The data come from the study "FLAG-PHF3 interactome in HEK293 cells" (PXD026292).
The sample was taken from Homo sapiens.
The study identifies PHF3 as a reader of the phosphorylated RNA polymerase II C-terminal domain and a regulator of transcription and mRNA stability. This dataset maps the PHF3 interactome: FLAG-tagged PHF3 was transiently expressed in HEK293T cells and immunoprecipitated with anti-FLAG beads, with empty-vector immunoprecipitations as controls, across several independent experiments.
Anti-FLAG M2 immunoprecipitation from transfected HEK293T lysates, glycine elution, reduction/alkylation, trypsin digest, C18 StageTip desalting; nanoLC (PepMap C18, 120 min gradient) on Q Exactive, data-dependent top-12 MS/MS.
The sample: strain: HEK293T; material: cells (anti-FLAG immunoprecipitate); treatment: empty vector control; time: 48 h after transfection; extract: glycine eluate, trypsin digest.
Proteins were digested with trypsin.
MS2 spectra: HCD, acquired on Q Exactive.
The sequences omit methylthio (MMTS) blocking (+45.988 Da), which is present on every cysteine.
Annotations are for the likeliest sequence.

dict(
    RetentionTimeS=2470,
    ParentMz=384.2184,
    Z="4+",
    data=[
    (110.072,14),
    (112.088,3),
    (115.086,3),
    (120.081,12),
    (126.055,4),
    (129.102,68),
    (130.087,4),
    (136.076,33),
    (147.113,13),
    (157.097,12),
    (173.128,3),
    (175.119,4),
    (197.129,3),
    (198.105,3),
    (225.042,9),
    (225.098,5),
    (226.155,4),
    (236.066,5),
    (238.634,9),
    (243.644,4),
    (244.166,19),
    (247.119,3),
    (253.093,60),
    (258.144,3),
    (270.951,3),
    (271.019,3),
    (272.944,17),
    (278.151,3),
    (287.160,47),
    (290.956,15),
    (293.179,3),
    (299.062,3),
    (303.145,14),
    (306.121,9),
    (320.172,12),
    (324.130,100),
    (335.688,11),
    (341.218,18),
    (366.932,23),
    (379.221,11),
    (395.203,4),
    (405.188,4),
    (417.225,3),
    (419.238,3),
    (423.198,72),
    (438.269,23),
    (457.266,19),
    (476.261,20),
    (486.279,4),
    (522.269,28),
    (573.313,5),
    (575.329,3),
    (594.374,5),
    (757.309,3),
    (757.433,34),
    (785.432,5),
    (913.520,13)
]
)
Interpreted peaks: [(147.113, "y1+ +K"), (244.166, "y2+ +P"), (341.218, "y3+ +P"), (438.269, "y4+ +P"), (594.374, "y5+ +R"), (757.433, "y6+ +Y"), (379.221, "y6++"), (913.520, "y8+ +GV"), (457.266, "y8++"), (253.093, "b2+ +DH"), (324.130, "b3+ +A"), (423.198, "b4+ +V"), (522.269, "b5+ +V"), (129.102, "y1-H2O+"), (130.087, "y1-NH3+"), (226.155, "y2-H2O+"), (306.121, "b3-H2O+"), (405.188, "b4-H2O+"), (225.098, "a2+"), (395.203, "a4+"), (157.097, "int VG"), (320.172, "int YR"), (417.225, "int YRP"), (419.238, "int VYR"), (476.261, "int GVYR"), (110.072, "immonium H"), (112.088, "immonium R-NH3"), (136.076, "immonium Y")]
Candidates:
1. DHAVVVGVYRPPPK	confident, 99%
Modified residues: none | Formula: C71H112N20O18 | Monoisotopic mass: 1532.8463 Da | Precursor mass error: -1.2 ppm | Intensity explained: 73% | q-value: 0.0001